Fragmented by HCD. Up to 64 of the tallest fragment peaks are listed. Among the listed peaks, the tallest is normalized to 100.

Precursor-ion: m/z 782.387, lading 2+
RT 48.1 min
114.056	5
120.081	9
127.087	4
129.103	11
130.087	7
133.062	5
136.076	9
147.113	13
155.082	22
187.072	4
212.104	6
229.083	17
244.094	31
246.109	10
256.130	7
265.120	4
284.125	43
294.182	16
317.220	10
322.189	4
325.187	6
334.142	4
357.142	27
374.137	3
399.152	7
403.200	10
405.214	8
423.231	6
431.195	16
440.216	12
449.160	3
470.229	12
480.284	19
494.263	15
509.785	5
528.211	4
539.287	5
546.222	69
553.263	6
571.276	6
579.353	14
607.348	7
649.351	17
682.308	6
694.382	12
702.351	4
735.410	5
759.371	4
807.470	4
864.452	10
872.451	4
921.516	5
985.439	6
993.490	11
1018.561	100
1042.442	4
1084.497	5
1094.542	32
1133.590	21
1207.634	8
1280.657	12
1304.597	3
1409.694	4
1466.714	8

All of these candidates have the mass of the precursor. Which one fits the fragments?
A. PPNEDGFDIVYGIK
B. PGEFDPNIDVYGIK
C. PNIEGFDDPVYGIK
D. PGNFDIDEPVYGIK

B, PGEFDPNIDVYGIK. b and y ions matched to peaks: 9 for A, 20 for B, 10 for C and 10 for D.

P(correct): 90%
Marked peaks:
- 120.081: F immonium
- 127.087: a2
- 129.103: y1-H2O
- 130.087: y1-NH3
- 136.076: Y immonium
- 147.113: y1
- 155.082: b2
- 187.072: int GE
- 212.104: int PN
- 256.130: a3
- 284.125: b3
- 317.220: y3
- 325.187: int PNI
- 334.142: int GEF
- 403.200: a4
- 431.195: b4
- 440.216: int DPNI
- 480.284: y4
- 509.785: y9 2+
- 528.211: b5-H2O
- 539.287: int PNIDV
- 546.222: b5
- 579.353: y5
- 694.382: y6
- 702.351: int PNIDVY
- 807.470: y7
- 921.516: y8
- 985.439: b9
- 1018.561: y9
- 1084.497: b10
- 1133.590: y10
- 1280.657: y11
- 1304.597: b12
- 1409.694: y12
- 1466.714: y13